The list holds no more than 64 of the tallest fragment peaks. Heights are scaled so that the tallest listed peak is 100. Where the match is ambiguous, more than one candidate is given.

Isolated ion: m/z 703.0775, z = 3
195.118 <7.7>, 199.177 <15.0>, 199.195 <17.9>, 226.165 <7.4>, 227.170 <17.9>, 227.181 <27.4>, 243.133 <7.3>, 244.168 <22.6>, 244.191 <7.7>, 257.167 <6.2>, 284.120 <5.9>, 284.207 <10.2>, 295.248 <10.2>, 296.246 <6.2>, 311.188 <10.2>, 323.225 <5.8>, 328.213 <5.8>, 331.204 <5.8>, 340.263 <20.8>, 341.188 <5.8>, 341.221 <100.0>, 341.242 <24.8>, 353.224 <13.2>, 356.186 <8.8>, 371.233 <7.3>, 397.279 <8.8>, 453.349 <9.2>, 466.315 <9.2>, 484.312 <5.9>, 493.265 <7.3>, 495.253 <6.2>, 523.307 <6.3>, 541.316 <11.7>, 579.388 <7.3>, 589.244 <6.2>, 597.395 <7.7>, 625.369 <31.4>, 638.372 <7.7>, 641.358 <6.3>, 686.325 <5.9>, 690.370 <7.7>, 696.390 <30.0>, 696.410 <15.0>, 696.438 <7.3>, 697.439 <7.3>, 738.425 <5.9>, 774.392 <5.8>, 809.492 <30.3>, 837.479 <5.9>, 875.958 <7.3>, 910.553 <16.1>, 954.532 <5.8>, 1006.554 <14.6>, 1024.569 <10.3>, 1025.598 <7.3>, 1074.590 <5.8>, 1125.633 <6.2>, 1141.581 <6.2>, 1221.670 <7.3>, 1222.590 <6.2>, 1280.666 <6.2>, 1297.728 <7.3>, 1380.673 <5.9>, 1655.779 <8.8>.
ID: LIILGSITGNTNTLAGNIPPK (secure, 99%)
Mods: none | Mass error: +2.8 ppm | Intensity explained: 53%
Peak labels:
341.221  y3
625.369  y6
809.492  y8
227.181  internal II
244.168  y2
340.263  b3
227.170  b2
910.553  y9
199.177  a2
696.410  y7
1006.554  y10-H2O
1024.569  y10
453.349  b4
397.279  internal IILG
195.118  internal PP
597.395  b6
690.370  y14-H2O^2+
371.233  internal ILGS
579.388  b6-H2O
1221.670  y12-H2O
875.958  y18-NH3^2+
1125.633  y11

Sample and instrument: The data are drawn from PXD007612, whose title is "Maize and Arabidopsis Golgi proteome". Species listed for the study: Arabidopsis thaliana and Zea mays. The digest was prepared with trypsin. Instrument = TripleTOF 5600.